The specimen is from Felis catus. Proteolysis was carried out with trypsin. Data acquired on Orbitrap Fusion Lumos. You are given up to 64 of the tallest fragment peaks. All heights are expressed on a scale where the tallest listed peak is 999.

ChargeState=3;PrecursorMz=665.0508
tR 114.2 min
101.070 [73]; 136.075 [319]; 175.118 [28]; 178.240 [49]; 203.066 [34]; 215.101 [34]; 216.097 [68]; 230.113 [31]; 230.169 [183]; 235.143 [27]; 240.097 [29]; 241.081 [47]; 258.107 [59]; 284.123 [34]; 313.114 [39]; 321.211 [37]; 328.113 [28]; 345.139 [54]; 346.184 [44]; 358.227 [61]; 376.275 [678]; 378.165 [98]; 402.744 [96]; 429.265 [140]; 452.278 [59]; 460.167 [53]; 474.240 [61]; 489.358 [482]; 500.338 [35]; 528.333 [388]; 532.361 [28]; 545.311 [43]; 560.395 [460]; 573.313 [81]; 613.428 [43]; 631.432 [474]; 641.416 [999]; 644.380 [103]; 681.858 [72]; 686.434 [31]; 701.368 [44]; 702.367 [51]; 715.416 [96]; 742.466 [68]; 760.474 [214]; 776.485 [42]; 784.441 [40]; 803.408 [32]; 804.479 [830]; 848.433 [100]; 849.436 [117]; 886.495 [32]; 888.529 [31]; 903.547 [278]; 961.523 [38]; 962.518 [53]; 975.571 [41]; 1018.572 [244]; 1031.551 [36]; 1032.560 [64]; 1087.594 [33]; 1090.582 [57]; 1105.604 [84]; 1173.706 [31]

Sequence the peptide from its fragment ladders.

At charge 3+, a precursor m/z of 665.0508 gives a neutral mass of 1992.131 Da.

With water plus a proton (19.018) as the starting point, the y ladder from the C-terminus reads:
y1 376.275: +357.257 = K(+229.16)
y2 489.358: +113.083 = L/I
y3 560.395: +71.037 = A
y4 631.432: +71.037 = A
y5 760.474: +129.042 = E
y6 888.529: +128.055 = Q
y7 975.571: +87.042 = S
y8 1090.582: +115.011 = D
Last y ion to MH+: 902.56 = an open gap

The b series goes from the N-terminus, and its starting value is a proton (1.007):
b1 358.227: +357.220 = Q with the terminal +229.16
b2 429.265: +71.038 = A
b3 528.333: +99.068 = V
b4 641.416: +113.083 = L/I
b5 804.479: +163.063 = Y
b6 903.547: +99.068 = V
b7 1018.572: +115.025 = D
b8 1105.604: +87.032 = S

The peptide that matches is [+229.1629]-QAVLYVDSQEAALK[+229.1629], with a calculated mass of 1992.130 Da. Caveat: nothing in these steps tells L from I.

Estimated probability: 0.99
Peak labels: 101.070 [Imm-Q], 136.075 [Imm-Y], 203.066 [DS internal], 215.101 [VD internal], 216.097 [SQ internal], 230.113 [QE-CO internal], 230.169 [cleaved tag], 240.097 [QE-H2O internal], 258.107 [QE internal], 345.139 [SQE internal], 358.227 [b1], 376.275 [y1], 378.165 [YVD internal], 429.265 [b2], 460.167 [DSQE internal], 489.358 [y2], 500.338 [a3], 528.333 [b3], 560.395 [y3], 613.428 [y4-H2O], 631.432 [y4], 641.416 [b4], 742.466 [y5-H2O], 760.474 [y5], 776.485 [a5], 804.479 [b5], 888.529 [y6], 903.547 [b6], 975.571 [y7], 1018.572 [b7], 1087.594 [b8-H2O], 1090.582 [y8], 1105.604 [b8]